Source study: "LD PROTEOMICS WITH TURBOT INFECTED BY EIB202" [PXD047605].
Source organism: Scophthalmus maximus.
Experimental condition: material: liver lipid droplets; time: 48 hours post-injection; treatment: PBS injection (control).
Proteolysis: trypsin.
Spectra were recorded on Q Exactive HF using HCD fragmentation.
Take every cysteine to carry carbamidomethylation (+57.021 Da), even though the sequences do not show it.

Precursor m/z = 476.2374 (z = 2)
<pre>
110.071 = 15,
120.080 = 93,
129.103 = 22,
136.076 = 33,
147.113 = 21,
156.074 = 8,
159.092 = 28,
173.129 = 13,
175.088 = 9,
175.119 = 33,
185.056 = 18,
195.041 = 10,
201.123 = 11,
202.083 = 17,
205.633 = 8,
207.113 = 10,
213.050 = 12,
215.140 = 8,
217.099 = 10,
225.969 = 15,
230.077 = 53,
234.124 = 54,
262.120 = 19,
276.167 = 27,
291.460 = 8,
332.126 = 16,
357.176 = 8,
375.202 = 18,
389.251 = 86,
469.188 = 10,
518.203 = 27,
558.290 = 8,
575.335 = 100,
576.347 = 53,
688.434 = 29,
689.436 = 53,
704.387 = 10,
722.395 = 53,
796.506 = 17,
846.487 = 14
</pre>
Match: DNFWLTR (high, 99%)
PTMs: none; Formula: C44H62N12O12; Calculated monoisotopic mass: 950.4610 Da; Cleavages seen: 5 of 6; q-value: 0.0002; Precursor neutral mass: 950.460 Da; Order not shown by the fragments: D1-N2
Fragment assignments:
<pre>
110.071 = 15 <unknown>,
120.080 = 93 <imm(F)>,
129.103 = 22 <unknown>,
136.076 = 33 <unknown>,
147.113 = 21 <unknown>,
156.074 = 8 <unknown>,
159.092 = 28 <imm(W)>,
173.129 = 13 <unknown>,
175.088 = 9 <unknown>,
175.119 = 33 <y1>,
185.056 = 18 <unknown>,
195.041 = 10 <unknown>,
201.123 = 11 <unknown>,
202.083 = 17 <a2>,
205.633 = 8 <unknown>,
207.113 = 10 <unknown>,
213.050 = 12 <b2-NH3>,
215.140 = 8 <int(LT)>,
217.099 = 10 <unknown>,
225.969 = 15 <unknown>,
230.077 = 53 <b2>,
234.124 = 54 <int(NF-CO)>,
262.120 = 19 <int(NF)>,
276.167 = 27 <y2>,
291.460 = 8 <unknown>,
332.126 = 16 <unknown>,
357.176 = 8 <unknown>,
375.202 = 18 <unknown>,
389.251 = 86 <y3>,
469.188 = 10 <unknown>,
518.203 = 27 <unknown>,
558.290 = 8 <unknown>,
575.335 = 100 <y4>,
576.347 = 53 <unknown>,
688.434 = 29 <unknown>,
689.436 = 53 <unknown>,
704.387 = 10 <y5-H2O>,
722.395 = 53 <y5>,
796.506 = 17 <unknown>,
846.487 = 14 <unknown>
</pre>